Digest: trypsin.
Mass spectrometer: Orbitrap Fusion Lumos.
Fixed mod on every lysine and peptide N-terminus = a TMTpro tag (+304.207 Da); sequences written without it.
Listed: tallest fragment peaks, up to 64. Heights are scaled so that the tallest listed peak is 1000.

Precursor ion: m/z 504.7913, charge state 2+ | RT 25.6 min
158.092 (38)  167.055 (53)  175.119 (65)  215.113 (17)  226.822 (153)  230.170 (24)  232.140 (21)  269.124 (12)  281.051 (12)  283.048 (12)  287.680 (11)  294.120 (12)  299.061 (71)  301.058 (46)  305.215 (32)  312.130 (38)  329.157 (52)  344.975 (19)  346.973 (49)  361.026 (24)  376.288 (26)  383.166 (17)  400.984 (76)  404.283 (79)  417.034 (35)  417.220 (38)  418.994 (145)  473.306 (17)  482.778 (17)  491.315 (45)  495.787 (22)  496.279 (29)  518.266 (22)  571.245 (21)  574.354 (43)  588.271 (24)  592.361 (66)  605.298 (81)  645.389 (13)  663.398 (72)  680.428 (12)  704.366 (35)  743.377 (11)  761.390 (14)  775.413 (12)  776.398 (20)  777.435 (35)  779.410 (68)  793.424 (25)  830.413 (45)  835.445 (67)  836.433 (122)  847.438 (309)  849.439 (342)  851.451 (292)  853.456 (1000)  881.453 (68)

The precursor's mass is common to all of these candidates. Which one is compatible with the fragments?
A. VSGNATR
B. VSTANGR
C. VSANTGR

Choose B, VSTANGR. The b and y ions that match come to 5 for A, 10 for B and 7 for C.

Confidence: 99%
Fragment ions: 175.119 [y1 +R]; 232.140 [y2 +G]; 417.220 [y4 +AN]; 518.266 [y5 +T]; 605.298 [y6 +S]; 404.283 [b1 +V]; 491.315 [b2 +S]; 592.361 [b3 +T]; 663.398 [b4 +A]; 777.435 [b5 +N]; 158.092 [y1-NH3]; 215.113 [y2-NH3]; 329.157 [y3-NH3]; 588.271 [y6-NH3]; 473.306 [b2-H2O]; 574.354 [b3-H2O]; 645.389 [b4-H2O]; 376.288 [a1]; 495.787 [parent-H2O²⁺]; 496.279 [parent-NH3²⁺]; 305.215 [cleaved tag]